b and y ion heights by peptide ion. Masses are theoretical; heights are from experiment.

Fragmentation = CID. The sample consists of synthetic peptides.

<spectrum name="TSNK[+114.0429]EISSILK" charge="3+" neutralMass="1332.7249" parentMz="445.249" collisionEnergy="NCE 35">
<mz>147.113 189.087 230.660 260.197 273.138 274.176 303.130 330.718 337.659 373.281 394.201 395.239 437.717 460.313 481.233 516.308 537.775 545.268 547.345 573.330 594.317 616.846 660.429 674.310 787.394 789.472</mz>
<RelativeIntensity>7.0 5.0 2.0 4.0 10.0 6.0 1.0 28.0 36.0 7.0 42.0 19.0 15.0 15.0 2.0 5.0 5.0 6.0 100.0 13.0 4.0 3.0 35.0 25.0 3.0 4.0</RelativeIntensity>
<annotation>"y1" "b2" "y4 2+" "y2" "b4 2+" "y5 2+" "b3" "y6 2+" "b5 2+" "y3" "b6 2+" "y7 2+" "b7 2+" "y4" "b8 2+" "y8 2+" "b9 2+" "b4" "y5" "y9 2+" "b10 2+" "y10 2+" "y6" "b5" "b6" "y7"</annotation>
</spectrum>

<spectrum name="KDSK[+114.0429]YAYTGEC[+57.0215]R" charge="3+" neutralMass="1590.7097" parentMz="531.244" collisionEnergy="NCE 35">
<mz>175.119 232.600 244.129 261.110 287.153 311.634 331.161 335.150 368.685 393.166 404.203 428.685 464.192 485.735 510.216 521.214 536.259 564.770 573.299 622.261 629.291 631.285 674.801 709.306 732.315 736.362 785.325 807.400 856.362 970.463</mz>
<RelativeIntensity>3.0 1.0 8.0 5.0 1.0 23.0 4.0 9.0 7.0 23.0 43.0 3.0 25.0 73.0 9.0 100.0 2.0 10.0 9.0 81.0 7.0 4.0 8.0 3.0 13.0 12.0 31.0 30.0 3.0 10.0</RelativeIntensity>
<annotation>"y1" "y3 2+" "b2" "y4 2+" "b4 2+" "y5 2+" "b3" "y2" "b5 2+" "y6 2+" "b6 2+" "y7 2+" "y3" "b7 2+" "y8 2+" "y4" "b8 2+" "b9 2+" "b4" "y5" "b10 2+" "y9 2+" "y10 2+" "b11 2+" "y11 2+" "b5" "y6" "b6" "y7" "b7"</annotation>
</spectrum>

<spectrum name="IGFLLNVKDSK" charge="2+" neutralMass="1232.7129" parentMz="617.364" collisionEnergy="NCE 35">
<mz>234.145 318.181 349.172 402.235 431.265 458.777 477.267 500.795 532.311 544.349 560.822 576.335 658.392 690.378 757.461 803.462 885.556 916.546 1000.583 1063.615 1087.615 1120.636</mz>
<RelativeIntensity>47.0 28.0 14.0 2.0 18.0 5.0 14.0 3.0 41.0 9.0 51.0 13.0 3.0 54.0 15.0 70.0 5.0 26.0 100.0 5.0 8.0 5.0</RelativeIntensity>
<annotation>"y2" "b3" "y3" "y7 2+" "b4" "y8 2+" "y4" "b9 2+" "y9 2+" "b5" "y10 2+" "y5" "b6" "y6" "b7" "y7" "b8" "y8" "b9" "y9" "b10" "y10"</annotation>
</spectrum>

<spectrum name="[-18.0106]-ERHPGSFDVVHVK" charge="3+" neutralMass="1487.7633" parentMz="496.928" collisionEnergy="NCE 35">
<mz>147.113 203.103 241.658 246.181 251.630 268.140 280.140 291.192 323.656 348.706 383.240 397.191 405.199 422.240 454.704 465.756 482.309 504.238 542.793 553.773 559.274 581.377 611.322 622.302 646.306 671.836 696.404 793.374 843.472 908.401 930.504 987.526 1007.469 1106.538</mz>
<RelativeIntensity>5.0 2.0 6.0 13.0 10.0 15.0 19.0 3.0 21.0 3.0 46.0 17.0 92.0 14.0 77.0 15.0 36.0 21.0 100.0 15.0 9.0 40.0 4.0 71.0 10.0 33.0 57.0 2.0 14.0 5.0 9.0 2.0 2.0 7.0</RelativeIntensity>
<annotation>"y1" "b3 2+" "y4 2+" "y2" "b4 2+" "b2" "b5 2+" "y5 2+" "b6 2+" "y6 2+" "y3" "b7 2+" "b3" "y7 2+" "b8 2+" "y8 2+" "y4" "b9 2+" "y10 2+" "b10 2+" "b5" "y5" "y11 2+" "b11 2+" "b6" "b12 2+" "y6" "b7" "y7" "b8" "y8" "y9" "b9" "b10"</annotation>
</spectrum>

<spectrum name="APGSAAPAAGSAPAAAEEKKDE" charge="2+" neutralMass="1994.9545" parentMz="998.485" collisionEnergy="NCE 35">
<mz>313.151 384.188 391.182 455.225 519.277 552.278 579.786 623.315 648.320 651.812 687.331 694.352 722.849 751.373 771.376 777.362 806.894 838.405 842.413 848.400 867.444 885.929 909.442 914.440 919.437 924.958 962.966 990.474 1077.532 1087.527 1148.569 1158.564 1219.607 1245.596 1302.617 1348.649 1373.654 1444.691 1477.692 1541.744 1605.787 1612.781 1683.818 1827.872</mz>
<RelativeIntensity>2.0 7.0 7.0 13.0 11.0 4.0 2.0 7.0 9.0 2.0 2.0 9.0 3.0 2.0 32.0 8.0 13.0 6.0 7.0 12.0 13.0 11.0 15.0 80.0 11.0 51.0 13.0 4.0 4.0 60.0 6.0 15.0 5.0 10.0 39.0 8.0 17.0 6.0 8.0 100.0 6.0 13.0 2.0 3.0</RelativeIntensity>
<annotation>"b4" "b5" "y3" "b6" "y4" "b7" "y11 2+" "b8" "y5" "y13 2+" "y14 2+" "b9" "y15 2+" "b10" "y16 2+" "y6" "y17 2+" "b11" "y18 2+" "y7" "b20 2+" "y19 2+" "b12" "y20 2+" "y8" "b21 2+" "y21 2+" "y9" "b14" "y10" "b15" "y11" "b16" "y12" "y13" "b17" "y14" "y15" "b18" "y16" "b19" "y17" "y18" "y20"</annotation>
</spectrum>

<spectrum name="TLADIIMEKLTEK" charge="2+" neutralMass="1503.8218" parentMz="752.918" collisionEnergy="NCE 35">
<mz>401.203 496.278 508.278 514.287 552.820 610.334 615.344 618.382 627.371 645.852 679.865 702.394 878.465 991.549 1104.633 1219.660 1290.697</mz>
<RelativeIntensity>4.0 3.0 2.0 3.0 3.0 4.0 3.0 100.0 4.0 15.0 1.0 2.0 12.0 16.0 4.0 3.0 5.0</RelativeIntensity>
<annotation>"b4" "y8 2+" "b9 2+" "b5" "y9 2+" "y10 2+" "b11 2+" "y5" "b6" "y11 2+" "b12 2+" "y12 2+" "y7" "y8" "y9" "y10" "y11"</annotation>
</spectrum>

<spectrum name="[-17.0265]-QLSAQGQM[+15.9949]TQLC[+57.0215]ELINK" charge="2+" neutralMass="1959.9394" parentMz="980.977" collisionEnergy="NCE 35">
<mz>312.155 374.240 383.193 487.324 511.251 568.273 616.366 633.315 696.331 697.344 725.855 776.397 789.884 825.403 843.367 868.919 889.481 925.461 944.414 1017.540 1072.473 1118.587 1185.557 1265.623 1345.588 1393.681 1450.703 1474.630 1587.714 1700.798 1814.841</mz>
<RelativeIntensity>4.0 29.0 12.0 26.0 21.0 14.0 28.0 1.0 12.0 5.0 10.0 89.0 73.0 40.0 54.0 100.0 85.0 3.0 20.0 32.0 19.0 55.0 84.0 44.0 14.0 12.0 73.0 14.0 35.0 61.0 3.0</RelativeIntensity>
<annotation>"b3" "y3" "b4" "y4" "b5" "b6" "y5" "y10 2+" "b7" "y11 2+" "y12 2+" "y6" "y13 2+" "y14 2+" "b8" "y15 2+" "y7" "y16 2+" "b9" "y8" "b10" "y9" "b11" "y10" "b12" "y11" "y12" "b13" "b14" "b15" "b16"</annotation>
</spectrum>

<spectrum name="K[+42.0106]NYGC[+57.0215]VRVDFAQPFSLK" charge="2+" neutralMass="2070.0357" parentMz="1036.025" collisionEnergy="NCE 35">
<mz>347.229 448.219 591.350 641.306 676.824 719.409 740.854 764.340 789.380 790.446 862.914 893.951 906.430 920.441 937.514 950.972 962.972 1019.509 1052.541 1134.536 1151.609 1281.604 1307.711 1352.642 1406.779 1480.700 1623.831 1724.821 1786.895 1811.853 1924.937</mz>
<RelativeIntensity>3.0 1.0 39.0 1.0 2.0 3.0 6.0 2.0 2.0 5.0 5.0 8.0 3.0 7.0 29.0 3.0 5.0 7.0 3.0 45.0 3.0 7.0 5.0 20.0 2.0 100.0 2.0 8.0 1.0 4.0 3.0</RelativeIntensity>
<annotation>"y3" "b3" "y5" "b10 2+" "b11 2+" "y6" "b12 2+" "b6" "b13 2+" "y7" "b14 2+" "y15 2+" "b15 2+" "b7" "y8" "y16 2+" "b16 2+" "b8" "y9" "b9" "y10" "b10" "y11" "b11" "y12" "b12" "y14" "b14" "y15" "b15" "b16"</annotation>
</spectrum>

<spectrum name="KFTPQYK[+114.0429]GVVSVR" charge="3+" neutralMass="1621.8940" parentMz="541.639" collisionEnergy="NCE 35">
<mz>175.119 230.648 274.187 276.171 280.182 308.692 361.219 377.218 383.200 429.761 460.288 474.271 504.269 511.293 532.780 559.356 575.322 582.314 602.330 616.378 623.849 631.848 674.373 675.364 724.898 747.907 765.393 858.516 1007.531 1021.579</mz>
<RelativeIntensity>3.0 3.0 3.0 10.0 1.0 1.0 21.0 39.0 1.0 27.0 60.0 3.0 78.0 28.0 20.0 20.0 13.0 22.0 17.0 77.0 100.0 21.0 16.0 11.0 6.0 31.0 21.0 5.0 1.0 2.0</RelativeIntensity>
<annotation>"y1" "y4 2+" "y2" "b2" "y5 2+" "y6 2+" "y3" "b3" "b6 2+" "y7 2+" "y4" "b4" "b7 2+" "y8 2+" "b8 2+" "y5" "y9 2+" "b9 2+" "b5" "y6" "y10 2+" "b10 2+" "y11 2+" "b11 2+" "b12 2+" "y12 2+" "b6" "y7" "b7" "y8"</annotation>
</spectrum>

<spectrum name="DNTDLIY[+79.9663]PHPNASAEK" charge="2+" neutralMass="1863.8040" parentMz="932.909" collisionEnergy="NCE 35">
<mz>331.125 347.193 427.212 434.225 446.152 505.262 559.236 575.234 597.253 619.305 623.761 653.795 672.320 680.782 710.337 716.357 759.817 767.851 795.335 818.374 853.416 859.857 875.396 915.350 950.469 1012.402 1149.461 1193.499 1246.514 1306.583 1360.557 1419.667 1431.594 1518.626 1534.694 1589.663 1718.706</mz>
<RelativeIntensity>2.0 5.0 5.0 7.0 6.0 3.0 14.0 1.0 4.0 3.0 1.0 12.0 13.0 2.0 41.0 41.0 13.0 16.0 5.0 21.0 14.0 17.0 32.0 61.0 100.0 2.0 17.0 74.0 1.0 20.0 5.0 8.0 4.0 1.0 3.0 3.0 4.0</RelativeIntensity>
<annotation>"b3" "y3" "y8 2+" "y4" "b4" "y5" "b5" "b9 2+" "y10 2+" "y6" "b10 2+" "y11 2+" "b6" "b11 2+" "y12 2+" "y7" "b13 2+" "y13 2+" "b14 2+" "y14 2+" "y8" "b15 2+" "y15 2+" "b7" "y9" "b8" "b9" "y10" "b10" "y11" "b11" "y12" "b12" "b13" "y13" "b14" "b15"</annotation>
</spectrum>

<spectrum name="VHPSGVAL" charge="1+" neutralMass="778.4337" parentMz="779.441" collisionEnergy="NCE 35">
<mz>237.135 421.219 478.241 543.314 577.309 648.346 680.373</mz>
<RelativeIntensity>1.0 1.0 2.0 100.0 33.0 26.0 3.0</RelativeIntensity>
<annotation>"b2" "b4" "b5" "y6" "b6" "b7" "y7"</annotation>
</spectrum>

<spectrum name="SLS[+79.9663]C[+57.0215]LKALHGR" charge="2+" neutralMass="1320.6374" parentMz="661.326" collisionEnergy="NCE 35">
<mz>201.123 232.140 277.164 341.211 368.122 369.199 385.169 420.688 477.769 482.283 528.152 545.759 553.320 561.268 574.270 617.810 641.236 681.415 769.331 794.500 840.369 953.453 954.530 1090.511 1147.533</mz>
<RelativeIntensity>4.0 11.0 3.0 2.0 3.0 35.0 2.0 2.0 100.0 32.0 4.0 8.0 60.0 41.0 18.0 34.0 9.0 23.0 10.0 7.0 8.0 12.0 31.0 10.0 5.0</RelativeIntensity>
<annotation>"b2" "y2" "y5 2+" "y6 2+" "b3" "y3" "b6 2+" "b7 2+" "y8 2+" "y4" "b4" "b9 2+" "y5" "y9 2+" "b10 2+" "y10 2+" "b5" "y6" "b6" "y7" "b7" "b8" "y8" "b9" "b10"</annotation>
</spectrum>

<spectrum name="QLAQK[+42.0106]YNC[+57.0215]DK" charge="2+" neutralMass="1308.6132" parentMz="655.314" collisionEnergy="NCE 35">
<mz>242.150 262.140 313.187 422.170 435.195 441.246 444.732 499.224 534.743 536.213 591.285 611.351 699.277 774.414 869.382 888.457 997.441 1048.488 1068.478 1163.515 1181.562</mz>
<RelativeIntensity>7.0 6.0 12.0 23.0 1.0 11.0 1.0 39.0 33.0 70.0 7.0 10.0 100.0 6.0 65.0 3.0 23.0 2.0 41.0 7.0 2.0</RelativeIntensity>
<annotation>"b2" "y2" "b3" "y3" "y6 2+" "b4" "b7 2+" "y7 2+" "y8 2+" "y4" "y9 2+" "b5" "y5" "b6" "y6" "b7" "y7" "b8" "y8" "b9" "y9"</annotation>
</spectrum>

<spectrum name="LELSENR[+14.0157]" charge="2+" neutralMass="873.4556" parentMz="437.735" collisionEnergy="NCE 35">
<mz>189.135 243.134 303.178 316.672 356.218 381.193 432.220 519.252 572.293 632.336 761.379</mz>
<RelativeIntensity>1.0 51.0 5.0 5.0 11.0 2.0 6.0 29.0 2.0 100.0 4.0</RelativeIntensity>
<annotation>"y1" "b2" "y2" "y5 2+" "b3" "y6 2+" "y3" "y4" "b5" "y5" "y6"</annotation>
</spectrum>